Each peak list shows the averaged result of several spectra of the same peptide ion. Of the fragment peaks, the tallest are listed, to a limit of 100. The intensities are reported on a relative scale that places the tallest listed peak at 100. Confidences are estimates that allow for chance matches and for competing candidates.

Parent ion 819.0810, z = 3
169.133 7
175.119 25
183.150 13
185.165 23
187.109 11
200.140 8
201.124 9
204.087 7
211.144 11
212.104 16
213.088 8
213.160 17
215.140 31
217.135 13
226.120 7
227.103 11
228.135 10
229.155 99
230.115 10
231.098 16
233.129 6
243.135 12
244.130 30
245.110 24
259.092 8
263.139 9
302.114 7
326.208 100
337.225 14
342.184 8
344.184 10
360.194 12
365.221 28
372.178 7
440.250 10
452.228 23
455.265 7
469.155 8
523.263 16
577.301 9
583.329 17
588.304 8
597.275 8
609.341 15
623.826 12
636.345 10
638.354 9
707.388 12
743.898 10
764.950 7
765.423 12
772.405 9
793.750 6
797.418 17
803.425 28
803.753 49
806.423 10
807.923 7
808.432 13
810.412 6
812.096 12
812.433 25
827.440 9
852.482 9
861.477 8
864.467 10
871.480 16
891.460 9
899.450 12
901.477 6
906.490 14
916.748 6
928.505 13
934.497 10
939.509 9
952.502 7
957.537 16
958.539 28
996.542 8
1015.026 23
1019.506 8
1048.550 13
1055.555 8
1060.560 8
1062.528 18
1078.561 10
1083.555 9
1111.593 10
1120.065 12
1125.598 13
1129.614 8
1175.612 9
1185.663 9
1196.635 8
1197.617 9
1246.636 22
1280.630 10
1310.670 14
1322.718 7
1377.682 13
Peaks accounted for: 175.119: y1, 452.228: y4, 523.263: y5, 636.345: y6, 707.388: y7, 1078.561: y10, 1280.630: y12, 899.450: b8, 1062.528: b9, 1175.612: b10, 588.304: b10++, 1246.636: b11, 623.826: b11++, 1377.682: b12, 810.412: b14++, 1060.560: y10-H2O, 638.354: b6-NH3
Proposed peptide: RLLQSGEDYIAMLEEALAGYGR
How sure: 0.99
Modifications: none
Formula: C107H171N29O35S
Explained intensity: 15%
Residues the ladder does not order: R1-D8, L13-E14, G19-G21

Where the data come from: The analysed material came from Escherichia coli. Fragment ions were generated by HCD.